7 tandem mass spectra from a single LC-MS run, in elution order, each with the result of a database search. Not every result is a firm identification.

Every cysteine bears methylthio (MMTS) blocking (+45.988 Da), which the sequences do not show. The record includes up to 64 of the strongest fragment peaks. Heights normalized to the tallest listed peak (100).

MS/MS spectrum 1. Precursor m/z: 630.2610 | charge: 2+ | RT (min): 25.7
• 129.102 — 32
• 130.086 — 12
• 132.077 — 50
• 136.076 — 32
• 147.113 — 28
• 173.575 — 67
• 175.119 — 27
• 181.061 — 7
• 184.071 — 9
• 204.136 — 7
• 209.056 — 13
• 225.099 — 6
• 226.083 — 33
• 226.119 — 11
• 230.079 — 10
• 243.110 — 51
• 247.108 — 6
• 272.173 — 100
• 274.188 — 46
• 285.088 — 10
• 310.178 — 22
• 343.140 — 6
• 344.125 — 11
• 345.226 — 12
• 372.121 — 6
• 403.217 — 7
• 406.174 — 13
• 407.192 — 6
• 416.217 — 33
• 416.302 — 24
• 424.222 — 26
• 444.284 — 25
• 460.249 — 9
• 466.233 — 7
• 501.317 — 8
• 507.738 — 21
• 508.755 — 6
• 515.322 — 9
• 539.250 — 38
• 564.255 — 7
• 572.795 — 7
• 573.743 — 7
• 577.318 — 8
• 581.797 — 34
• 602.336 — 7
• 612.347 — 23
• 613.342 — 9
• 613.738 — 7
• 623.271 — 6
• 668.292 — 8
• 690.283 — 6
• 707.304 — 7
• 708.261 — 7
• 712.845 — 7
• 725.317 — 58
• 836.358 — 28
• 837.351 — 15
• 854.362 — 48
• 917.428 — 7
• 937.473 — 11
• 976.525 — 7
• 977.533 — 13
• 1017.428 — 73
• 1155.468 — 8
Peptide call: NQYEGEN(deam)NYK
Chance of being right: 98%
Other possibilities: none close
Bond coverage: 8 of 9; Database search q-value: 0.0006
Ion assignments: 129.102: y(1)-H2O, 130.086: y(1)-NH3, 136.076: immonium Y, 147.113: y(1), 225.099: b(2)-H2O, 226.083: b(2)-NH3, 243.110: b(2), 310.178: y(2), 406.174: b(3), 407.192: y(3)-NH3, 424.222: y(3), 539.250: y(4), 668.292: y(5), 707.304: y(6)-H2O, 725.317: y(6), 836.358: y(7)-H2O, 854.362: y(7), 1017.428: y(8)

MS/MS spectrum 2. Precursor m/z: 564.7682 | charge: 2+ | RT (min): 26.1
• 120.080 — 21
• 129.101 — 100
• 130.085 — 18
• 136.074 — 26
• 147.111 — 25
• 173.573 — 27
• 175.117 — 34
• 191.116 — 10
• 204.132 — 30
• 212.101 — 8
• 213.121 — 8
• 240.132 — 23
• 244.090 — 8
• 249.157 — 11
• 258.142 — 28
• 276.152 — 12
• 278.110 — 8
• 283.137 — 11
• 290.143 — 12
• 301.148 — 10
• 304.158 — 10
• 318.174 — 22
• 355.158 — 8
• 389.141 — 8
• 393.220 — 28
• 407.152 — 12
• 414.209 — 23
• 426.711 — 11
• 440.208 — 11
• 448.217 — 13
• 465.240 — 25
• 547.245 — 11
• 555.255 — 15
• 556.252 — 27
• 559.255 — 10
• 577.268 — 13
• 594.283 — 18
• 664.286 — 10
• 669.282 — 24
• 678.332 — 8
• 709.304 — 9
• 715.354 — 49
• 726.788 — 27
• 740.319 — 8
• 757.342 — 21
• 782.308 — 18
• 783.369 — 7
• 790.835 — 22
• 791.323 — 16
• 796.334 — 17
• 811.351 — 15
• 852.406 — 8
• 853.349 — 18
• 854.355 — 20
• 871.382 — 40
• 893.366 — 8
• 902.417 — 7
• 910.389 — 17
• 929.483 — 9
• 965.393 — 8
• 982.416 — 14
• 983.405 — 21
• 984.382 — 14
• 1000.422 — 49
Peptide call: KENYEFNGK
Chance of being right: 99%
Other possibilities: none close
Bond coverage: 8 of 8; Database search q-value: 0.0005; Species: Mus musculus
Ion assignments: 120.080: immonium F, 129.101: y(1)-H2O, 130.085: y(1)-NH3, 136.074: immonium Y, 147.111: y(1), 204.132: y(2), 240.132: b(2)-H2O, 244.090: int(EN), 258.142: b(2), 278.110: int(NY), 301.148: y(3)-NH3, 318.174: y(3), 355.158: b(3)-NH3, 389.141: int(ENY-H2O), 407.152: int(ENY), 448.217: y(4)-NH3, 465.240: y(4), 556.252: parent-NH3^2, 594.283: y(5), 664.286: b(5), 740.319: y(6)-NH3, 757.342: y(6), 811.351: b(6), 854.355: y(7)-NH3, 871.382: y(7), 965.393: b(8)-NH3, 982.416: b(8), 983.405: y(8)-NH3, 1000.422: y(8)

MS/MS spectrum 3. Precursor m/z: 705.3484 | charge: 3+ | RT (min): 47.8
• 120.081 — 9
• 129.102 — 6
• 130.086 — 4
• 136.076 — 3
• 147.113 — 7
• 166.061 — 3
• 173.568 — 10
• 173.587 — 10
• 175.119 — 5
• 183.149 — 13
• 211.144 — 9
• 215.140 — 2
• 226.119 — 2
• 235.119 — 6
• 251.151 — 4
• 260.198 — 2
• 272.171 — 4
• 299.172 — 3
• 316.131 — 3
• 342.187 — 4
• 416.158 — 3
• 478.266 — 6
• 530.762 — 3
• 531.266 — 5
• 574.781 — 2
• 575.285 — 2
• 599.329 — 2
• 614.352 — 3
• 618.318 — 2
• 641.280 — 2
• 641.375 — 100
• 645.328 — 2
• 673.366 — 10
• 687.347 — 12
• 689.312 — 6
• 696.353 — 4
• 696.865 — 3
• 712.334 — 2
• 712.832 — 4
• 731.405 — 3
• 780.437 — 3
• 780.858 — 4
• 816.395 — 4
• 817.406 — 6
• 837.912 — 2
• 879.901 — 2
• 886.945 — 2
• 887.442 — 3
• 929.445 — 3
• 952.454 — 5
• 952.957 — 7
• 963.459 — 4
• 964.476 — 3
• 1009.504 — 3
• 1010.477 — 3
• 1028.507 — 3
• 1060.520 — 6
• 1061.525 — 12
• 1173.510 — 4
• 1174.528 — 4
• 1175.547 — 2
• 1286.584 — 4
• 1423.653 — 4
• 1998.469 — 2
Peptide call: PLMVIHHLDECPHSQALK
Chance of being right: 99%
Other possibilities: none close
Bond coverage: 10 of 17; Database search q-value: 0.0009; Species: Mus musculus
Ion assignments: 129.102: y(1)-H2O, 130.086: y(1)-NH3, 147.113: y(1), 183.149: a(2), 211.144: b(2), 260.198: y(2), 342.187: b(3), 712.334: y(12)^2, 712.832: y(12)^2+i, 780.437: y(7), 780.858: y(13)^2, 886.945: y(15)^2, 887.442: y(15)^2+i, 929.445: y(8), 952.454: y(16)^2, 952.957: y(16)^2+i, 1173.510: y(10), 1286.584: y(11), 1423.653: y(12)

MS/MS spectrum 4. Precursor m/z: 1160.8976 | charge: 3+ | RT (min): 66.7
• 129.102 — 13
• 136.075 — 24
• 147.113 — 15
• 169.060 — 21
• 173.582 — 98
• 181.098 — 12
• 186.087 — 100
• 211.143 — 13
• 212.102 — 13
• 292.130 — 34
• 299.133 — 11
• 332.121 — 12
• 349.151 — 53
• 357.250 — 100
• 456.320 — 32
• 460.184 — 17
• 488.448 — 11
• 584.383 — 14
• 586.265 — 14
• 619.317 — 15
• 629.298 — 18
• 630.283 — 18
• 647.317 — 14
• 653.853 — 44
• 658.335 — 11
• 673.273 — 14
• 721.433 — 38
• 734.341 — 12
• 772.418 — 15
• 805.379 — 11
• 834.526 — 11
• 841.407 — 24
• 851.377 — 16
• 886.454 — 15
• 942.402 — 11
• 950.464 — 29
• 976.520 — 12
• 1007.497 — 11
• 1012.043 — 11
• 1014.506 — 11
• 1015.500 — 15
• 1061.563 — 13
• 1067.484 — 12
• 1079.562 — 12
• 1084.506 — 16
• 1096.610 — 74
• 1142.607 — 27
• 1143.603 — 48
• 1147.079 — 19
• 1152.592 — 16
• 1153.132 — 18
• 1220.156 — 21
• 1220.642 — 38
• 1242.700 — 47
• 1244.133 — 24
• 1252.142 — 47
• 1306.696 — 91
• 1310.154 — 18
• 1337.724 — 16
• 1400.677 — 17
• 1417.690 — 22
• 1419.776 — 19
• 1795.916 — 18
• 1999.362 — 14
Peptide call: GQYQGLSQDPNSLSN(deam)LDQDLPNNM(ox)IHQVPIK
Chance of being right: 30%
Other possibilities: GQYQGLSQDPNSLSNLDQDLPNNM(ox)IHQVPIK isolated at M+1 [25%]; GQYQGLSQDPNSLSN(deam)LDQDLP(ox)NNMIHQVPIK [15%]; GQYQGLSQDPNSLSNLDQ(deam)DLPNNM(ox)IHQVPIK [5%]
Ion assignments, taking the likeliest candidate: 129.102: y(1)-H2O, 136.075: immonium Y, 147.113: y(1), 169.060: b(2)-NH3, 186.087: b(2), 211.143: int(LP), 212.102: int(PN), 292.130: int(QY), 332.121: b(3)-NH3, 349.151: b(3), 357.250: y(3), 456.320: y(4), 460.184: b(4)-NH3, 584.383: y(5), 586.265: int(PNNM(ox)I), 619.317: a(6), 629.298: b(6)-H2O, 630.283: b(6)-NH3, 647.317: b(6), 653.853: y(11)^2, 721.433: y(6), 734.341: b(7), 834.526: y(7), 1147.079: y(20)^2, 1242.700: y(11)-CH4SO, 1244.133: y(22)-NH3^2, 1306.696: y(11), 1310.154: y(23)^2, 1417.690: y(25)^2, 1419.776: y(12)

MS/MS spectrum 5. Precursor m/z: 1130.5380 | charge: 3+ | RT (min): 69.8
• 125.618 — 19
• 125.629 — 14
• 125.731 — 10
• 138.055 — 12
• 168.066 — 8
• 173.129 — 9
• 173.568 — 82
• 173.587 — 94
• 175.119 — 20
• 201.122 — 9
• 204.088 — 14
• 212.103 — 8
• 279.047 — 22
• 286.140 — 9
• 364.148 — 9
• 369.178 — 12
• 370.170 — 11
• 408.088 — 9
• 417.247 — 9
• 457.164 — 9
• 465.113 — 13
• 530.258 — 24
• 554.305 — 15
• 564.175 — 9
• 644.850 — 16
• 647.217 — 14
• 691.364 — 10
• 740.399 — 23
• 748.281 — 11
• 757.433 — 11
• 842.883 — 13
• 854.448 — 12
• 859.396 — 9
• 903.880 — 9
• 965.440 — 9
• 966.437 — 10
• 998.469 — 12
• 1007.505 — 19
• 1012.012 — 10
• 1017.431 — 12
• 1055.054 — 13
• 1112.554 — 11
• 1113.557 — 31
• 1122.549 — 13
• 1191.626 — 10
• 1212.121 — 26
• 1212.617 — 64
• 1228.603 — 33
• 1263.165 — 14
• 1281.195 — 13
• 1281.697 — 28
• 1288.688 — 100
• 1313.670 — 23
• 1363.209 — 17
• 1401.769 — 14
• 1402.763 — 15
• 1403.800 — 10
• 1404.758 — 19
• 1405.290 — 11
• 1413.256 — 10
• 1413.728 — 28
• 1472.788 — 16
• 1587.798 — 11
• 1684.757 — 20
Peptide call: CEEGVTVTTPSMSGAGSYLALPALTNTHHELR isolated at M+1
Chance of being right: 90%
Other possibilities: none close
Bond coverage: 14 of 31; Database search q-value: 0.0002; Species: Mus musculus
Ion assignments: 175.119: y(1), 279.047: b(2), 286.140: int(EGV), 408.088: b(3), 417.247: y(3), 465.113: b(4), 554.305: y(4), 564.175: b(5), 644.850: y(11)^2, 647.217: b(6)-H2O, 691.364: y(5), 1007.505: y(8), 1191.626: y(10), 1212.121: y(23)^2, 1212.617: y(23)^2+i, 1288.688: y(11), 1401.769: y(12), 1402.763: y(12)+i, 1472.788: y(13)

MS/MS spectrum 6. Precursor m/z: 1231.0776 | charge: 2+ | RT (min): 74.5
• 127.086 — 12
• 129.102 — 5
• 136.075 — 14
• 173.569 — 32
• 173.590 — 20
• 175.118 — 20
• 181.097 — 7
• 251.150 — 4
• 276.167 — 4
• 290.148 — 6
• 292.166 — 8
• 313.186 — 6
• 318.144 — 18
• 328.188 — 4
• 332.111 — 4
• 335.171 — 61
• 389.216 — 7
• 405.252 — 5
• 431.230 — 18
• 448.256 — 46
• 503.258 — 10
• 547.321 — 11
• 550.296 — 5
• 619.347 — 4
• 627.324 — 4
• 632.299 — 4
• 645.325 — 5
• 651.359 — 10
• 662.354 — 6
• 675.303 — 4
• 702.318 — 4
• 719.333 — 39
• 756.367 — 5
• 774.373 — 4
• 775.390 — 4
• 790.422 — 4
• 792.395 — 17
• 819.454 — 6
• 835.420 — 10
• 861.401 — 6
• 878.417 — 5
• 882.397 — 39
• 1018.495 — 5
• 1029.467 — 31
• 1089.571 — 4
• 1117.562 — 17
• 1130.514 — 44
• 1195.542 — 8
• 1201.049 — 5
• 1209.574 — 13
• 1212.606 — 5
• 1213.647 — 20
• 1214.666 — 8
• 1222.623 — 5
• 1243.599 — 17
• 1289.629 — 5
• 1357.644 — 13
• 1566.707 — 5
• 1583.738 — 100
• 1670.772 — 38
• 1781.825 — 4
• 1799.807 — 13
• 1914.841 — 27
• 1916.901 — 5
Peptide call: (carb)-YKLVDESPENLTFYSENVDR
Chance of being right: 65%
Other possibilities: YK(carb)LVDESPENLTFYSENVDR [25%]
Species: Mus musculus
Ion assignments, taking the likeliest candidate: 136.075: immonium Y, 175.118: y(1), 290.148: y(2), 318.144: b(2)-NH3, 328.188: int(LVD), 332.111: int(DES), 335.171: b(2), 389.216: y(3), 431.230: b(3)-NH3, 448.256: b(3), 503.258: y(4), 547.321: b(4), 632.299: y(5), 645.325: b(5)-NH3, 662.354: b(5), 719.333: y(6), 774.373: b(6)-NH3, 861.401: b(7)-NH3, 882.397: y(7), 1029.467: y(8), 1130.514: y(9), 1243.599: y(10), 1357.644: y(11), 1566.707: y(13)-NH3, 1583.738: y(13), 1670.772: y(14), 1799.807: y(15), 1914.841: y(16)

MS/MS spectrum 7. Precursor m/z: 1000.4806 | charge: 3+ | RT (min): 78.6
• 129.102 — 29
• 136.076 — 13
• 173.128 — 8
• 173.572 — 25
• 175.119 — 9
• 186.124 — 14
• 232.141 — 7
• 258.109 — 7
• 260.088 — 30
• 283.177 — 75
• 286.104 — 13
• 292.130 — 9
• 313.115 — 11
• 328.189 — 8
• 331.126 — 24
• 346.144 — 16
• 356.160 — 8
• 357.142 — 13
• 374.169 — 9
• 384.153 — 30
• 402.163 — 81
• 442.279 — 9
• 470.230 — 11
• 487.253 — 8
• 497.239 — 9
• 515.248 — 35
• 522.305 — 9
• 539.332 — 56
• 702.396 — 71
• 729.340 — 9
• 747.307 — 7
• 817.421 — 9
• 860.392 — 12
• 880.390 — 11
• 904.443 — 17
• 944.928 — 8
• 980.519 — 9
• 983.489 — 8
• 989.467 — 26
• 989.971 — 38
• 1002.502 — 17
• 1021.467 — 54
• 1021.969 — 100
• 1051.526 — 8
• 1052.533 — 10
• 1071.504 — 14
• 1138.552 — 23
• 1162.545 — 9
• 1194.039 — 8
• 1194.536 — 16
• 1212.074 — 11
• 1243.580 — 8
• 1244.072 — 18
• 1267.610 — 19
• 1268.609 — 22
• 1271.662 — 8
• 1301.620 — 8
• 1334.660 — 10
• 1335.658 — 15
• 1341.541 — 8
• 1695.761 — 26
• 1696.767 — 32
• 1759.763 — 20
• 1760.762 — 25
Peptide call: GHRGFSGLQGPPGSPGSPGEQGPSGASGPAGPR isolated at M+2
Chance of being right: 60%
Other possibilities: none close
Ion assignments: 175.119: y(1), 497.239: y(12)-NH3^2, 1071.504: b(23)^2, 1138.552: y(13), 1267.610: y(14), 1268.609: y(14)+i, 1335.658: b(14)

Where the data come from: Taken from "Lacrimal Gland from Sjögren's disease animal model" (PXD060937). Source organism: Mus musculus. Lacrimal glands lysed in 8 M urea buffer, sonicated; 200 µg protein digested with trypsin/Lys-C on S-Trap; nanoLC (C18, 120 min gradient) on Orbitrap Fusion, DDA top-20 HCD, label-free quantitation. Proteins were digested with trypsin. Data were collected with HCD fragmentation on Orbitrap Fusion ETD.